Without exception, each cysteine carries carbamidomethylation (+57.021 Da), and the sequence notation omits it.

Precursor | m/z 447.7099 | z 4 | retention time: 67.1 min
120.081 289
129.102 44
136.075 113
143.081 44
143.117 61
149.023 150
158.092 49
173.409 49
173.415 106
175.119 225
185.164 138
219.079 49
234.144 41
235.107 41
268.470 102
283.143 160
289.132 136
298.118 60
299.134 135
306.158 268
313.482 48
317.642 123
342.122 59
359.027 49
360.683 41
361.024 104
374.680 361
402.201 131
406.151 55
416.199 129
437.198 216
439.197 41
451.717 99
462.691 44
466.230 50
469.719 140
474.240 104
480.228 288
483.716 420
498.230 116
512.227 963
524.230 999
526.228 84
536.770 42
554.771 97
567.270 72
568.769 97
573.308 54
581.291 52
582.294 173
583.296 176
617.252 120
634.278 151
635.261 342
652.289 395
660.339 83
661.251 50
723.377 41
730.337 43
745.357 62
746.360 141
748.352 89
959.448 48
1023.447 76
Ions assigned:
mz,ion
158.092,y(1)-NH3
175.119,y(1)
185.164,a(2)
219.079,M(ox)A internal
289.132,y(2)-NH3
299.134,b(8)^3
306.158,y(2)
317.642,y(5)-H2O^2
342.122,HM(ox)G internal
374.680,b(7)^2
437.198,y(3)
439.197,b(8)-H2O^2
483.716,b(9)^2
512.227,b(10)^2
524.230,y(4)
568.769,b(11)^2
634.278,y(5)-H2O
635.261,y(5)-NH3
652.289,y(5)
730.337,b(7)-H2O
748.352,b(7)
959.448,b(10)-CH4SO
1023.447,b(10)
Rank 1: VLHHM(ox)GGM(ox)AGLQSMMR
Confidence: very strong
Mods: oxidation on M5 and oxidation on M8 | Elemental formula: C72H122N24O21S4 | Theoretical neutral mass: 1786.8099 Da | Matched intensity: 58% | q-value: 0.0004 | Organism: Homo sapiens | Stretches of unproven order: V1-G7
Probable co-eluting peptide: HIGVCISVANNR [z=3] - y(4) 474.240, b(5) 567.270, y(5) 573.308, y(6) 660.339

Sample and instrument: The sample under study is from Homo sapiens. The digestion used trypsin. Setup: Orbitrap Fusion, HCD.